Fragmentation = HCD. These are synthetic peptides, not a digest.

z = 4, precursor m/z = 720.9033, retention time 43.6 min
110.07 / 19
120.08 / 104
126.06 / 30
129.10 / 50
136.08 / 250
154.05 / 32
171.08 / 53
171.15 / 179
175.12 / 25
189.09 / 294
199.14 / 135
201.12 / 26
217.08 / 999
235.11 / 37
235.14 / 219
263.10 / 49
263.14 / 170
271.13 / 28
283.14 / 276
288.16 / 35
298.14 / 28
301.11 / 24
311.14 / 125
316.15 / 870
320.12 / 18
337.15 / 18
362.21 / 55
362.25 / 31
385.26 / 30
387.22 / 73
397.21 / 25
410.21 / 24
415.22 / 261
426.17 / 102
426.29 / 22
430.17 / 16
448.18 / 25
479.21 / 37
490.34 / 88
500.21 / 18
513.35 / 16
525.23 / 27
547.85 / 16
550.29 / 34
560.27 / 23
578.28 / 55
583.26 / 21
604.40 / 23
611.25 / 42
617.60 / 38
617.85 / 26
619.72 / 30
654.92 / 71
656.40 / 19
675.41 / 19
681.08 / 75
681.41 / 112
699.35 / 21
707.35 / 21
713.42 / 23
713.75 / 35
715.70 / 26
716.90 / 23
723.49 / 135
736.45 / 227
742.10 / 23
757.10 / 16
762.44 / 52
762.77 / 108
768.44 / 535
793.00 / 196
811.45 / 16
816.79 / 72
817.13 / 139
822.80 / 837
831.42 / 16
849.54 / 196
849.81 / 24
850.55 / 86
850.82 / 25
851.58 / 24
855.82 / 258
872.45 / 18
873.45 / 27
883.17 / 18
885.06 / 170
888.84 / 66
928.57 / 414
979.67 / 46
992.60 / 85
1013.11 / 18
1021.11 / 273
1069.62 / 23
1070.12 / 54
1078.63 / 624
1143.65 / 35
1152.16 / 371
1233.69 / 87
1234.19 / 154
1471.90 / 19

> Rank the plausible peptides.
SEVVYFDGQSALLYTLDKKPLKPIR
How sure: 99%

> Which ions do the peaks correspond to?
m/z 120.08: immonium F
m/z 136.08: immonium Y
m/z 171.15: int. VV-28
m/z 175.12: y1
m/z 189.09: a2
m/z 199.14: int. VV
m/z 217.08: b2
m/z 235.11: int. FD-28
m/z 235.14: int. VY-28
m/z 263.10: int. FD
m/z 263.14: int. VY
m/z 283.14: int. YF-28
m/z 288.16: a3
m/z 298.14: b3-18
m/z 301.11: int. DGQ
m/z 311.14: int. YF
m/z 316.15: b3
m/z 320.12: int. FDG
m/z 362.21: int. VVY
m/z 362.25: y6(2+)
m/z 385.26: y3
m/z 387.22: a4
m/z 397.21: b4-18
m/z 410.21: int. VYF
m/z 415.22: b4
m/z 426.17: int. YFD
m/z 426.29: y7(2+)
m/z 448.18: int. FDGQ
m/z 490.34: y8(2+)
m/z 513.35: y4
m/z 525.23: int. VYFD
m/z 547.85: y9(2+)
m/z 550.29: a5
m/z 560.27: b5-18
m/z 578.28: b5
m/z 604.40: y10(2+)
m/z 654.92: y11(2+)
m/z 681.08: y18(3+)
m/z 681.41: y18(3+) 13C
m/z 707.35: b6-18
m/z 723.49: y6
m/z 736.45: y12(2+)
m/z 768.44: y20(3+)
m/z 793.00: y13(2+)
m/z 822.80: y21(3+)
m/z 849.54: y14(2+)
m/z 851.58: y7
m/z 855.82: y22(3+)
m/z 885.06: y15(2+)
m/z 888.84: y23(3+)
m/z 928.57: y16(2+)
m/z 979.67: y8
m/z 992.60: y17(2+)
m/z 1021.11: y18(2+)
m/z 1069.62: y19-18(2+)
m/z 1070.12: y19-17(2+)
m/z 1078.63: y19(2+)
m/z 1143.65: y20-17(2+)
m/z 1152.16: y20(2+)
m/z 1233.69: y21(2+)
m/z 1234.19: y21(2+) 13C
m/z 1471.90: y12

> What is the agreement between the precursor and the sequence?
Expected m/z 720.9022; deviation +1.5 ppm.

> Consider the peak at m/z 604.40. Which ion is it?
It is y10(2+) at m/z 604.40: the last 10 residues (LDKKPLKPIR), charge 2+.

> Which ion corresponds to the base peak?
The m/z 217.08 peak is b2, meaning the first 2 residues (SE), charge 1+.